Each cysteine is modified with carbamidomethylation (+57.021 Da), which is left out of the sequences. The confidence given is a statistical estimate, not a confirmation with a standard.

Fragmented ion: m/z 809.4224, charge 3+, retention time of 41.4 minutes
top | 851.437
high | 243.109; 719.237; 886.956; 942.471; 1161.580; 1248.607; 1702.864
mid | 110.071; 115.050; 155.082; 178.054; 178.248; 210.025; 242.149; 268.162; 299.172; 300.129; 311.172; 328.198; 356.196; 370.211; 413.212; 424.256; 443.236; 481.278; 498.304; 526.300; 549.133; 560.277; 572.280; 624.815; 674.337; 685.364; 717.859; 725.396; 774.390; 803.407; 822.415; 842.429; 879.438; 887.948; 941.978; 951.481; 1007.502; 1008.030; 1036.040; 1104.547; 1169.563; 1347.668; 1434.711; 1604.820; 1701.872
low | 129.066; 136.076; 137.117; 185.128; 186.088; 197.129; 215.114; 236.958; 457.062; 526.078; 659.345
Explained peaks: 110.071 [imm. H], 115.050 [b2+], 137.117 [y1-H2O+], 155.082 [int(PG)], 186.088 [int(GQ)], 215.114 [a3+], 242.149 [int(QI)], 243.109 [b3+], 299.172 [int(GQI)], 328.198 [a4+], 356.196 [b4+], 370.211 [int(GLQA)], 413.212 [b5+], 443.236 [y5+], 498.304 [a6+], 526.300 [b6+], 572.280 [y6+], 624.815 [y13++], 674.337 [y14++], 685.364 [y7+], 717.859 [y15++], 725.396 [b8+], 774.390 [y16++], 803.407 [prec-H2O+++], 822.415 [y8+], 842.429 [y18-H2O++], 851.437 [y18++], 879.438 [y9+], 886.956 [y19++], 941.978 [y20-H2O++], 942.471 [y20-NH3++], 1007.502 [y10+], 1036.040 [b22++], 1104.547 [y11+], 1161.580 [y12+], 1248.607 [y13+], 1347.668 [y14+], 1434.711 [y15+], 1604.820 [b18+], 1701.872 [y18+], 1702.864 [y18+ isotope]
Proposed peptide: GGQIGLQAPGLSVSGPQGHLESGSGK(+8.01) (prob. 99%)
Modifications: a heavy SILAC label on K26; Molecular formula: C96[13C]6H168N30[15N]2O36; Precursor error: +0.5 ppm; Protein: Neuroblast differentiation-associated protein AHNAK (AHNAK, Q09666); Position in protein: 5630-5655; Order not shown by the fragments: P9-G10, G23-K26

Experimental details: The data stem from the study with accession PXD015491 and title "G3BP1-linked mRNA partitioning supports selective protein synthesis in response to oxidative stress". The sample originates from Homo sapiens. Sample conditions: strain: PC-3; material: cells; extract: streptavidin pull-down of APEX-biotinylated proteins; silac mix: light empty-vector APEX control and heavy APEX-G3BP1. Protein digestion was performed with trypsin. Data were collected with HCD fragmentation on Orbitrap Fusion Lumos.